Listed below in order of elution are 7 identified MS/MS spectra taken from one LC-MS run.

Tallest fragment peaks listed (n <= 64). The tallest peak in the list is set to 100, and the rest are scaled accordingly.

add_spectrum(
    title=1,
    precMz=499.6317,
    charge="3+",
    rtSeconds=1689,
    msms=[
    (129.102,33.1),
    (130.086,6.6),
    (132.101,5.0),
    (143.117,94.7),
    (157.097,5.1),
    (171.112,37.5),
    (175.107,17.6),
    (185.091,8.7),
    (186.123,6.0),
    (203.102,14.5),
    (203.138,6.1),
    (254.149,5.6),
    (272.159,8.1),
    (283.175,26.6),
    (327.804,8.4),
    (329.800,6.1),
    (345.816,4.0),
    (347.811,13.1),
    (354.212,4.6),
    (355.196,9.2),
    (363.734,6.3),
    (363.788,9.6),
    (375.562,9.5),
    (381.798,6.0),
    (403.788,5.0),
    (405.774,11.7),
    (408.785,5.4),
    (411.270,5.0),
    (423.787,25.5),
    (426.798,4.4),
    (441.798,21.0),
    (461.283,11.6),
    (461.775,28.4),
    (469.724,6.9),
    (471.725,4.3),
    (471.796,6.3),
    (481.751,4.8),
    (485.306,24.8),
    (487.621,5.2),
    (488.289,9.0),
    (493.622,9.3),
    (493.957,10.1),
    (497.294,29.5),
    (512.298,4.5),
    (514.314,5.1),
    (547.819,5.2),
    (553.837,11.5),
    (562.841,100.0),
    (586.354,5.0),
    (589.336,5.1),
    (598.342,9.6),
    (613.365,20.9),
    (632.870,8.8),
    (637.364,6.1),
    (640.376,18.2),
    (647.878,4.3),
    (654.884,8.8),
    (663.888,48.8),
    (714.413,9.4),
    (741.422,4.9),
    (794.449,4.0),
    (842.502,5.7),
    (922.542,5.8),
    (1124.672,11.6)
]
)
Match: AVTTPGKKGATPGKAL - 0.99
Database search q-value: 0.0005
Observed mass: 1495.873 Da
Fragment assignments: 132.10: y1, 203.14: y2, 485.31: y5, 586.35: y6, 714.41: y8, 842.50: y9, 514.31: y11 2+, 1124.67: y12, 562.84: y12 2+, 613.37: y13 2+, 663.89: y14 2+, 171.11: b2, 272.16: b3, 647.88: b14 2+, 553.84: y12-H2O 2+, 654.88: y14-H2O 2+, 254.15: b3-H2O, 355.20: b4-H2O, 637.36: b7-H2O, 143.12: a2, 493.62: precursor-H2O 3+, 493.96: precursor-NH3 3+, 175.11: int. TT-CO, 185.09: int. TT-H2O, 186.12: int. GK, 203.10: int. TT, 283.18: int. PGK, 354.21: int. PGKA, 411.27: int. PGKK

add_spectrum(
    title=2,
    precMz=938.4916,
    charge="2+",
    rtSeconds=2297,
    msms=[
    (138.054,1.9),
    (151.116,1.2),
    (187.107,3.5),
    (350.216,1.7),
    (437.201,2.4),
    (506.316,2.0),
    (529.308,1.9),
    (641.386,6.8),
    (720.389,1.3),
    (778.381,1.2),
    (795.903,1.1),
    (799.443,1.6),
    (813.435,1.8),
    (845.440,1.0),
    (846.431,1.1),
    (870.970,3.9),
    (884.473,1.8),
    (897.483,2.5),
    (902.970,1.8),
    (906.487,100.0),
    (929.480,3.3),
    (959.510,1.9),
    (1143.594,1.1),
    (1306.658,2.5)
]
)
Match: IVHRYM[Oxidation]TITSERSVPA - 0.90
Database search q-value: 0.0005
Observed mass: 1874.969 Da
Fragment assignments: 187.11: y2, 529.31: y5, 846.43: y8, 959.51: y9, 350.22: b3, 506.32: b4, 795.90: b13 2+, 845.44: b14 2+, 1143.59: y11-CH4SO, 1306.66: y12-CH4SO, 906.49: precursor-CH4SO 2+, 929.48: precursor-H2O 2+

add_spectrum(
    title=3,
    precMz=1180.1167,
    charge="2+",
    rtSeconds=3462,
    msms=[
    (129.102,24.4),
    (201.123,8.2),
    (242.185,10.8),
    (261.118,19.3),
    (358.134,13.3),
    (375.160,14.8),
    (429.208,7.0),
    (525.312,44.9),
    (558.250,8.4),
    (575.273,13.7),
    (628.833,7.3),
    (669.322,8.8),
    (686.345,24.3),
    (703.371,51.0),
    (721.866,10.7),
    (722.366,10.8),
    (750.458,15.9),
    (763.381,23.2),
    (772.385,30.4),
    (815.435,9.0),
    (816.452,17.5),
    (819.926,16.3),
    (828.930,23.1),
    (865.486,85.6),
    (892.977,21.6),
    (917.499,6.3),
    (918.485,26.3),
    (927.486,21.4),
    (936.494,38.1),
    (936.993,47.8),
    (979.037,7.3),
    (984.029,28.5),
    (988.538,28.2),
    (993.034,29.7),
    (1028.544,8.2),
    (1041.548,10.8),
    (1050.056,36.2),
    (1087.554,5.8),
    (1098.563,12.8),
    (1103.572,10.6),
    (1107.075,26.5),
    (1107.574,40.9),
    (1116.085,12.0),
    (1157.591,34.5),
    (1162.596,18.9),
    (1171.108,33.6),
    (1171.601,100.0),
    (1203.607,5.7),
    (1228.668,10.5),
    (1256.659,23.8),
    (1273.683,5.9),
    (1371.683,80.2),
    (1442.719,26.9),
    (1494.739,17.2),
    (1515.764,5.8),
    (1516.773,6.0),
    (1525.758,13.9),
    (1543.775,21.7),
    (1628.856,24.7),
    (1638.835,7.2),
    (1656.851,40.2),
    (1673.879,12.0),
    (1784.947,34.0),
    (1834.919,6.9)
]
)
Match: APSLRPKDYEVDATLKSLNNQ - 0.99
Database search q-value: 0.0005
Observed mass: 2358.219 Da
Fragment assignments: 261.12: y2, 375.16: y3, 575.27: y5, 703.37: y6, 816.45: y7, 917.50: y8, 988.54: y9, 1103.57: y10, 1494.74: y13, 1834.92: y16, 525.31: b5, 750.46: b7, 865.49: b8, 1028.54: b9, 1157.59: b10, 1256.66: b11, 628.83: b11 2+, 1371.68: b12, 686.35: b12 2+, 1442.72: b13, 721.87: b13 2+, 1543.78: b14, 772.39: b14 2+, 1656.85: b15, 828.93: b15 2+, 1784.95: b16, 892.98: b16 2+, 936.49: b17 2+, 993.03: b18 2+, 1050.06: b19 2+, 1107.08: b20 2+, 358.13: y3-NH3, 558.25: y5-NH3, 1087.55: y19-NH3 2+, 1525.76: b14-H2O, 763.38: b14-H2O 2+, 1638.84: b15-H2O, 819.93: b15-H2O 2+, 927.49: b17-H2O 2+, 984.03: b18-H2O 2+, 1041.55: b19-NH3 2+, 1098.56: b20-NH3 2+, 1228.67: a11, 1515.76: a14, 1628.86: a15, 1171.11: precursor-H2O 2+, 1171.60: precursor-NH3 2+, 201.12: int. SL, 242.19: int. LK, 429.21: int. SLNN, 722.37: b13 2+ isotope, 936.99: b17 2+ isotope, 1107.57: b20 2+ isotope, 1516.77: a14 isotope

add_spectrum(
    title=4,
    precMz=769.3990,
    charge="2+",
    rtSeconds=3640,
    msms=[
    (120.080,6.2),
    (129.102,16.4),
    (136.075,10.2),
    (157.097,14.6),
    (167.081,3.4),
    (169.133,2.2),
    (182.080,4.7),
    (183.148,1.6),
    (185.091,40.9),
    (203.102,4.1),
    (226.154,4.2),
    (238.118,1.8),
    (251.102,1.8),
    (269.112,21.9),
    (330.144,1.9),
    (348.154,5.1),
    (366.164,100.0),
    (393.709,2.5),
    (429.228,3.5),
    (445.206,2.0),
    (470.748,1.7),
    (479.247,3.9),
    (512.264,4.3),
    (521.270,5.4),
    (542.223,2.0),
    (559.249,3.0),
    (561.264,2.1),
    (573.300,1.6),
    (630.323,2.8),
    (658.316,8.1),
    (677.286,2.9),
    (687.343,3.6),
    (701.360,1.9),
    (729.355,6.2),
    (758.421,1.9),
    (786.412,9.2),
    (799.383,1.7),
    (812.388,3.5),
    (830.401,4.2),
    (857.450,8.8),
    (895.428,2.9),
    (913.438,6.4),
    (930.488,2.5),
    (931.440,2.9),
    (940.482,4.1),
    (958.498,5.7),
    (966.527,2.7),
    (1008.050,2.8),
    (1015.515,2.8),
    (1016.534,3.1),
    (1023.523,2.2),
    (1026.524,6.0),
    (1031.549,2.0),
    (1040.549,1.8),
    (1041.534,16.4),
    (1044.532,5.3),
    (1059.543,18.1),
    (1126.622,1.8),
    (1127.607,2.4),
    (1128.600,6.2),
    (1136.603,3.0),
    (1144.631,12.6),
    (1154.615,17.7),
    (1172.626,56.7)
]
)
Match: KPPSYNVATTLPSY - 0.99
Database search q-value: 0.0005
Observed mass: 1536.783 Da
Fragment assignments: 182.08: y1, 269.11: y2, 366.16: y3, 479.25: y4, 226.15: b2, 573.30: b5, 687.34: b6, 786.41: b7, 393.71: b7 2+, 857.45: b8, 429.23: b8 2+, 958.50: b9, 1059.54: b10, 1172.63: b11, 251.10: y2-H2O, 348.15: y3-H2O, 940.48: b9-H2O, 470.75: b9-H2O 2+, 1041.53: b10-H2O, 521.27: b10-H2O 2+, 1154.62: b11-H2O, 758.42: a7, 1031.55: a10, 1144.63: a11, 157.10: int. PS-CO, 167.08: int. PS-H2O, 185.09: int. PS, 203.10: int. TT, 445.21: int. PPSY, 559.25: int. PPSYN, 561.26: int. PSYNV, 658.32: int. PPSYNV, 136.08: immonium Y

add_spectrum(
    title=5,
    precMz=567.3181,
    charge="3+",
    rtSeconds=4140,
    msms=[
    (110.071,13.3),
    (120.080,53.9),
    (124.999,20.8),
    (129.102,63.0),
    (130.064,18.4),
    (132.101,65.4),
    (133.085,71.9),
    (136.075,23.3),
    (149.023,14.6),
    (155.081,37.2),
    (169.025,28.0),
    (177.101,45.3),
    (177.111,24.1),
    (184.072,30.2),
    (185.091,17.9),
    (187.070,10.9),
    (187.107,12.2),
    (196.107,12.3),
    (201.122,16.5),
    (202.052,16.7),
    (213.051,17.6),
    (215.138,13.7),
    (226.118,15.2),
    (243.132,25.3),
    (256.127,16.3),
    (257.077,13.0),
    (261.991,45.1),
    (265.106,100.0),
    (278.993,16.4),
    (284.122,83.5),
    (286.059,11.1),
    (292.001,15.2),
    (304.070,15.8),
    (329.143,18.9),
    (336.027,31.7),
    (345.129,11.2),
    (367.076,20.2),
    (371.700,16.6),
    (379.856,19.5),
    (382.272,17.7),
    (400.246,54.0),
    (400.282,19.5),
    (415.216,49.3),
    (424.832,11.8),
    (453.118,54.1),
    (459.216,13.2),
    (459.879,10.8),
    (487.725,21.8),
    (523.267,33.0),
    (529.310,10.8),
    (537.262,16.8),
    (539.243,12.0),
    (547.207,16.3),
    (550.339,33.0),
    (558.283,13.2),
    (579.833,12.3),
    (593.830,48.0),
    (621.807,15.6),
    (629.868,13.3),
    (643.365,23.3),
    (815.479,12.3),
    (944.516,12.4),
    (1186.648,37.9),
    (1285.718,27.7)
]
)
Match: NKIGRFVIEEVPGEL - 0.90
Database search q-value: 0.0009
Observed mass: 1698.932 Da
Fragment assignments: 132.10: y1, 415.22: y4, 815.48: b7, 529.31: b9 2+, 1186.65: b10, 593.83: b10 2+, 1285.72: b11, 643.37: b11 2+, 243.13: y2-H2O, 226.12: b2-NH3, 284.12: int. PGE, 120.08: immonium F

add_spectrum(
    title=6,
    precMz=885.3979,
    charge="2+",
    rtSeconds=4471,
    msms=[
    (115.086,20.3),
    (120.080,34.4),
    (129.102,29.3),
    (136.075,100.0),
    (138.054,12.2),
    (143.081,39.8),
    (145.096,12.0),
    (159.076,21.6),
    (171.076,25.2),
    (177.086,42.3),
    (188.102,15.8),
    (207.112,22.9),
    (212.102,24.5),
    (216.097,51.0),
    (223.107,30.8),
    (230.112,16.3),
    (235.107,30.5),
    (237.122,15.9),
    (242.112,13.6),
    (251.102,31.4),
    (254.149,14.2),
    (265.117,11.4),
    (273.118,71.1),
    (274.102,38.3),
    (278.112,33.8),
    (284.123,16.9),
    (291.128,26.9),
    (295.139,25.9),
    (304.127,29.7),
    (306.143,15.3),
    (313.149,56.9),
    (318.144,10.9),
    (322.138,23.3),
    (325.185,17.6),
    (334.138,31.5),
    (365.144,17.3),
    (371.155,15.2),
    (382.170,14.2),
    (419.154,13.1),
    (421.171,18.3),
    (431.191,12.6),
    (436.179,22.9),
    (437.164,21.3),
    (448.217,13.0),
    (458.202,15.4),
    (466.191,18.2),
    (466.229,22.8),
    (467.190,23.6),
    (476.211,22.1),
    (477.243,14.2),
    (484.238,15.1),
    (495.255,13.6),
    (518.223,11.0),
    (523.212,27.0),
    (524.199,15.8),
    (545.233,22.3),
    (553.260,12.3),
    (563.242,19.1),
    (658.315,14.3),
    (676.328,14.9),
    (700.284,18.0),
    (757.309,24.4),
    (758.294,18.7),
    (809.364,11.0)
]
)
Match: AASTYSIDSVSFSYNTG - 0.90
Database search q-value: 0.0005
Observed mass: 1768.781 Da
Fragment assignments: 177.09: y2, 291.13: y3, 143.08: b2, 230.11: b3, 809.36: b8, 159.08: y2-H2O, 273.12: y3-H2O, 274.10: y3-NH3, 436.18: y4-H2O, 437.16: y4-NH3, 523.21: y5-H2O, 524.20: y5-NH3, 757.31: y7-H2O, 758.29: y7-NH3, 212.10: b3-H2O, 313.15: b4-H2O, 476.21: b5-H2O, 563.24: b6-H2O, 676.33: b7-H2O, 115.09: a2, 188.10: int. NT-CO, 207.11: int. SF-CO, 216.10: int. NT, 223.11: int. YS-CO, 235.11: int. SF, 237.12: int. TY-CO, 251.10: int. YS, 265.12: int. TY, 278.11: int. YN, 304.13: int. SFS-H2O, 322.14: int. SFS, 365.14: int. SYN, 466.19: int. SYNT, 120.08: immonium F, 136.08: immonium Y

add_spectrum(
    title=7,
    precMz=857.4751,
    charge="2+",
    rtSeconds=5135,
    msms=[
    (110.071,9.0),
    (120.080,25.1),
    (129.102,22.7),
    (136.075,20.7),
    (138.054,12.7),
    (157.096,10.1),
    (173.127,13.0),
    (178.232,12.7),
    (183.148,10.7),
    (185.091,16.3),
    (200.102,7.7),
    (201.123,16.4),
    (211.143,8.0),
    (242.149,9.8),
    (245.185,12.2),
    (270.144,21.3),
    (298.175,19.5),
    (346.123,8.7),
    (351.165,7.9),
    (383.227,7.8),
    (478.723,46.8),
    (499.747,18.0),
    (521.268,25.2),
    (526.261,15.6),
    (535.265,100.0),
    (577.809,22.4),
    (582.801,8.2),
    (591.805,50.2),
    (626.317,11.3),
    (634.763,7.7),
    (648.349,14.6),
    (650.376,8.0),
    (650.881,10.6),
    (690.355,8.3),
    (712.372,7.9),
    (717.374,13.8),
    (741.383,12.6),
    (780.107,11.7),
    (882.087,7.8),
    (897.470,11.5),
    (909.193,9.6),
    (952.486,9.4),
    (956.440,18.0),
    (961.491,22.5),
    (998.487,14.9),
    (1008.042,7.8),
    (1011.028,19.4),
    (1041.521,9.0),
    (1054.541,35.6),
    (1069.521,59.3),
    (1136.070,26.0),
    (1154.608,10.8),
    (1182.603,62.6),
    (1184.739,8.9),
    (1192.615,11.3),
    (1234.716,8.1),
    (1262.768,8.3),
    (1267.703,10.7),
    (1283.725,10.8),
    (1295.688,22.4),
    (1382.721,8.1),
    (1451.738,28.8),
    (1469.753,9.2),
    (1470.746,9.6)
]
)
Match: LPSARTDEQALLSSIL - 0.99
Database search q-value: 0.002
Observed mass: 1712.936 Da
Fragment assignments: 245.19: y2, 211.14: b2, 298.18: b3, 741.38: b7, 998.49: b9, 499.75: b9 2+, 1069.52: b10, 535.27: b10 2+, 1182.60: b11, 591.81: b11 2+, 1295.69: b12, 648.35: b12 2+, 1382.72: b13, 1469.75: b14, 526.26: b10-H2O 2+, 582.80: b11-H2O 2+, 1451.74: b14-H2O, 183.15: a2, 1041.52: a10, 1154.61: a11, 157.10: int. PS-CO, 173.13: int. LS-CO, 185.09: int. PS, 200.10: int. QA, 201.12: int. LS, 346.12: int. TDE, 1470.75: b14 isotope

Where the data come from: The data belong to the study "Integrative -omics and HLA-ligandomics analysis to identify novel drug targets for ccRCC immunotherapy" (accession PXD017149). Species: Homo sapiens. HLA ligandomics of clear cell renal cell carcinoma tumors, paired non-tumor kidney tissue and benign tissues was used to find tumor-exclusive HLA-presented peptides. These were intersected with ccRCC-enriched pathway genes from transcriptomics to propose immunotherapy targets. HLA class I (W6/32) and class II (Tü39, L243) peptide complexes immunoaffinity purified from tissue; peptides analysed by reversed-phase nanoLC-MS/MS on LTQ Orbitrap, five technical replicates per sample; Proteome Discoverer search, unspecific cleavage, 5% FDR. Sample details: material: tumor tissue; clinical group: clear cell renal cell carcinoma; extract: HLA class II peptides (Tü39 and L243 immunoprecipitation). No enzymatic digestion preceded the measurement of these peptides. The measurements used LTQ Orbitrap as the mass spectrometer and HCD for fragmentation.